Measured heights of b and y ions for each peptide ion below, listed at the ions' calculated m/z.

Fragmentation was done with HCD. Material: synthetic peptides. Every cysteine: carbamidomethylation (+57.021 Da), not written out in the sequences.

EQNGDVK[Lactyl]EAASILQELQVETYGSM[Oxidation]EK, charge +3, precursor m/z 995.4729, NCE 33
m/z = 147.113 i = 51 assignment = y1
m/z = 212.099 i = 24 assignment = y3++
m/z = 258.108 i = 100 assignment = b2
m/z = 276.155 i = 21 assignment = y2
m/z = 372.151 i = 30 assignment = b3
m/z = 422.196 i = 27 assignment = b7++
m/z = 423.191 i = 32 assignment = y3
m/z = 510.223 i = 59 assignment = y4
m/z = 522.236 i = 30 assignment = b9++
m/z = 557.754 i = 35 assignment = b10++
m/z = 567.244 i = 95 assignment = y5
m/z = 643.268 i = 41 assignment = b6
m/z = 831.355 i = 90 assignment = y7
m/z = 960.398 i = 95 assignment = y8
m/z = 972.427 i = 28 assignment = b8
m/z = 1043.464 i = 32 assignment = b9
m/z = 1059.466 i = 85 assignment = y9
m/z = 1114.501 i = 32 assignment = b10
m/z = 1187.525 i = 64 assignment = y10
m/z = 1300.609 i = 30 assignment = y11

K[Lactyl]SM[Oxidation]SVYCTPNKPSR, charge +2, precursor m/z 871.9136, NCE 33
m/z = 175.119 i = 13 assignment = y1
m/z = 288.155 i = 45 assignment = b2
m/z = 359.204 i = 100 assignment = y3
m/z = 435.191 i = 28 assignment = b3
m/z = 487.299 i = 18 assignment = y4
m/z = 522.223 i = 20 assignment = b4
m/z = 601.342 i = 6 assignment = y5
m/z = 621.291 i = 8 assignment = b5
m/z = 698.394 i = 98 assignment = y6
m/z = 799.442 i = 52 assignment = y7

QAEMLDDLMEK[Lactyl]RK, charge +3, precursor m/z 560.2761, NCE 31
m/z = 147.113 i = 54 assignment = y1
m/z = 200.103 i = 11 assignment = b2
m/z = 252.169 i = 16 assignment = y3++
m/z = 303.214 i = 1 assignment = y2
m/z = 329.146 i = 7 assignment = b3
m/z = 382.210 i = 8 assignment = y5++
m/z = 438.752 i = 27 assignment = y6++
m/z = 496.266 i = 53 assignment = y7++
m/z = 503.330 i = 12 assignment = y3
m/z = 553.779 i = 58 assignment = y8++
m/z = 610.321 i = 100 assignment = y9++
m/z = 632.373 i = 34 assignment = y4
m/z = 675.841 i = 13 assignment = y10++
m/z = 740.363 i = 28 assignment = y11++
m/z = 763.413 i = 48 assignment = y5
m/z = 766.858 i = 1 assignment = b12++
m/z = 775.881 i = 19 assignment = y12++
m/z = 876.497 i = 1 assignment = y6
m/z = 991.524 i = 4 assignment = y7
m/z = 1106.551 i = 4 assignment = y8

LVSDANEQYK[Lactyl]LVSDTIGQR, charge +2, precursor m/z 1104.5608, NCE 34
m/z = 175.119 i = 47 assignment = y1
m/z = 213.160 i = 19 assignment = b2
m/z = 303.178 i = 7 assignment = y2
m/z = 360.199 i = 33 assignment = y3
m/z = 473.283 i = 20 assignment = y4
m/z = 574.331 i = 57 assignment = y5
m/z = 689.358 i = 23 assignment = y6
m/z = 776.390 i = 100 assignment = y7
m/z = 875.458 i = 76 assignment = y8
m/z = 988.542 i = 87 assignment = y9
m/z = 1017.505 i = 9 assignment = b18++
m/z = 1188.658 i = 74 assignment = y10
m/z = 1351.722 i = 54 assignment = y11
m/z = 1479.780 i = 34 assignment = y12
m/z = 1608.823 i = 17 assignment = y13
m/z = 1722.866 i = 18 assignment = y14

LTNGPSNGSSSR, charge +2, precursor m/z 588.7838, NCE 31
m/z = 175.119 i = 35 assignment = y1
m/z = 215.139 i = 46 assignment = b2
m/z = 262.151 i = 8 assignment = y2
m/z = 329.182 i = 7 assignment = b3
m/z = 347.659 i = 4 assignment = y7++
m/z = 349.183 i = 22 assignment = y3
m/z = 386.203 i = 22 assignment = b4
m/z = 396.186 i = 36 assignment = y8++
m/z = 424.696 i = 40 assignment = y9++
m/z = 436.215 i = 23 assignment = y4
m/z = 481.718 i = 4 assignment = y10++
m/z = 493.237 i = 49 assignment = y5
m/z = 532.242 i = 14 assignment = y11++
m/z = 570.288 i = 52 assignment = b6
m/z = 607.279 i = 34 assignment = y6
m/z = 684.331 i = 2 assignment = b7
m/z = 694.311 i = 30 assignment = y7
m/z = 791.364 i = 81 assignment = y8
m/z = 828.385 i = 4 assignment = b9
m/z = 848.386 i = 100 assignment = y9
m/z = 962.429 i = 72 assignment = y10
m/z = 1002.449 i = 2 assignment = b11
m/z = 1063.476 i = 7 assignment = y11

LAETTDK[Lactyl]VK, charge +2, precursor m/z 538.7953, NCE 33
m/z = 147.113 i = 12 assignment = y1
m/z = 185.128 i = 76 assignment = b2
m/z = 246.181 i = 11 assignment = y2
m/z = 314.171 i = 8 assignment = b3
m/z = 331.690 i = 4 assignment = y5++
m/z = 382.213 i = 1 assignment = y6++
m/z = 415.219 i = 5 assignment = b4
m/z = 446.297 i = 23 assignment = y3
m/z = 446.735 i = 1 assignment = y7++
m/z = 516.266 i = 4 assignment = b5
m/z = 561.324 i = 26 assignment = y4
m/z = 662.372 i = 41 assignment = y5
m/z = 763.420 i = 76 assignment = y6
m/z = 892.462 i = 100 assignment = y7
m/z = 963.499 i = 68 assignment = y8

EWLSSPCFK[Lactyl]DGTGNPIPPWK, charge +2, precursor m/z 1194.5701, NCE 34
m/z = 147.113 i = 4 assignment = y1
m/z = 316.129 i = 16 assignment = b2
m/z = 430.245 i = 20 assignment = y3
m/z = 527.298 i = 100 assignment = y4
m/z = 737.434 i = 5 assignment = y6
m/z = 874.883 i = 11 assignment = b15++
m/z = 1181.595 i = 5 assignment = y11

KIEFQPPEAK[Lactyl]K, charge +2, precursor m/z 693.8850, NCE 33
m/z = 147.113 i = 24 assignment = y1
m/z = 242.186 i = 5 assignment = b2
m/z = 347.229 i = 26 assignment = y2
m/z = 371.229 i = 8 assignment = b3
m/z = 418.266 i = 12 assignment = y3
m/z = 573.295 i = 4 assignment = y9++
m/z = 644.361 i = 15 assignment = y5
m/z = 646.356 i = 4 assignment = b5
m/z = 741.414 i = 100 assignment = y6
m/z = 743.409 i = 7 assignment = b6
m/z = 1016.541 i = 11 assignment = y8
m/z = 1040.541 i = 4 assignment = b9
m/z = 1145.584 i = 19 assignment = y9
m/z = 1258.668 i = 7 assignment = y10

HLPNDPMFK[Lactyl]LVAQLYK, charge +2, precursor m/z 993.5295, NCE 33
m/z = 147.113 i = 9 assignment = y1
m/z = 251.150 i = 100 assignment = b2
m/z = 310.176 i = 15 assignment = y2
m/z = 423.260 i = 9 assignment = y3
m/z = 462.246 i = 1 assignment = b4
m/z = 551.319 i = 4 assignment = y4
m/z = 576.779 i = 9 assignment = b9++
m/z = 577.273 i = 16 assignment = b5
m/z = 622.356 i = 14 assignment = y5
m/z = 633.321 i = 5 assignment = b10++
m/z = 682.855 i = 1 assignment = b11++
m/z = 705.397 i = 3 assignment = y11++
m/z = 718.374 i = 1 assignment = b12++
m/z = 721.424 i = 9 assignment = y6
m/z = 805.366 i = 3 assignment = b7
m/z = 834.508 i = 10 assignment = y7
m/z = 868.458 i = 3 assignment = y14++
m/z = 952.435 i = 5 assignment = b8
m/z = 1034.625 i = 8 assignment = y8
m/z = 1152.551 i = 7 assignment = b9
m/z = 1181.693 i = 6 assignment = y9
m/z = 1265.635 i = 7 assignment = b10
m/z = 1312.733 i = 3 assignment = y10
m/z = 1364.703 i = 3 assignment = b11
m/z = 1409.786 i = 21 assignment = y11
m/z = 1435.740 i = 3 assignment = b12
m/z = 1524.813 i = 2 assignment = y12
m/z = 1563.799 i = 2 assignment = b13
m/z = 1638.856 i = 2 assignment = y13
m/z = 1735.909 i = 17 assignment = y14

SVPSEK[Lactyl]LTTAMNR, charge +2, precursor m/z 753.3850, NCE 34
m/z = 175.119 i = 31 assignment = y1
m/z = 187.108 i = 15 assignment = b2
m/z = 289.162 i = 11 assignment = y2
m/z = 420.202 i = 16 assignment = y3
m/z = 491.239 i = 21 assignment = y4
m/z = 503.771 i = 3 assignment = y8++
m/z = 592.287 i = 30 assignment = y5
m/z = 660.335 i = 88 assignment = y11++
m/z = 693.335 i = 100 assignment = y6
m/z = 806.419 i = 85 assignment = y7
m/z = 1006.535 i = 47 assignment = y8
m/z = 1135.578 i = 38 assignment = y9
m/z = 1222.610 i = 58 assignment = y10
m/z = 1319.662 i = 49 assignment = y11

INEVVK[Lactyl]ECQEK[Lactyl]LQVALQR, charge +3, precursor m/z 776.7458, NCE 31
m/z = 175.119 i = 100 assignment = y1
m/z = 228.134 i = 51 assignment = b2
m/z = 303.178 i = 18 assignment = y2
m/z = 357.177 i = 66 assignment = b3
m/z = 357.716 i = 4 assignment = y6++
m/z = 416.262 i = 19 assignment = y3
m/z = 456.245 i = 19 assignment = b4
m/z = 487.299 i = 65 assignment = y4
m/z = 522.755 i = 14 assignment = b8++
m/z = 586.367 i = 64 assignment = y5
m/z = 714.426 i = 56 assignment = y6
m/z = 755.430 i = 1 assignment = b6
m/z = 787.404 i = 2 assignment = y12++
m/z = 827.510 i = 31 assignment = y7
m/z = 884.472 i = 6 assignment = b7
m/z = 1027.626 i = 11 assignment = y8
m/z = 1156.668 i = 16 assignment = y9

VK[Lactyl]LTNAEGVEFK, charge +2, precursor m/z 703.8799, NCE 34
m/z = 147.113 i = 38 assignment = y1
m/z = 294.181 i = 25 assignment = y2
m/z = 300.192 i = 100 assignment = b2
m/z = 413.276 i = 17 assignment = b3
m/z = 423.224 i = 23 assignment = y3
m/z = 514.324 i = 5 assignment = b4
m/z = 522.292 i = 5 assignment = y4
m/z = 579.314 i = 32 assignment = y5
m/z = 708.356 i = 14 assignment = y6
m/z = 779.393 i = 14 assignment = y7
m/z = 893.436 i = 30 assignment = y8
m/z = 994.484 i = 80 assignment = y9
m/z = 1107.568 i = 90 assignment = y10
m/z = 1307.684 i = 7 assignment = y11

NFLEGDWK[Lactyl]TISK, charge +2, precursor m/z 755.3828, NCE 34
m/z = 147.113 i = 40 assignment = y1
m/z = 234.145 i = 39 assignment = y2
m/z = 262.119 i = 100 assignment = b2
m/z = 347.229 i = 20 assignment = y3
m/z = 375.203 i = 81 assignment = b3
m/z = 448.277 i = 50 assignment = y4
m/z = 648.393 i = 32 assignment = y5
m/z = 698.361 i = 6 assignment = y11++
m/z = 834.472 i = 35 assignment = y6
m/z = 949.499 i = 11 assignment = y7
m/z = 1006.520 i = 84 assignment = y8
m/z = 1135.563 i = 67 assignment = y9
m/z = 1248.647 i = 62 assignment = y10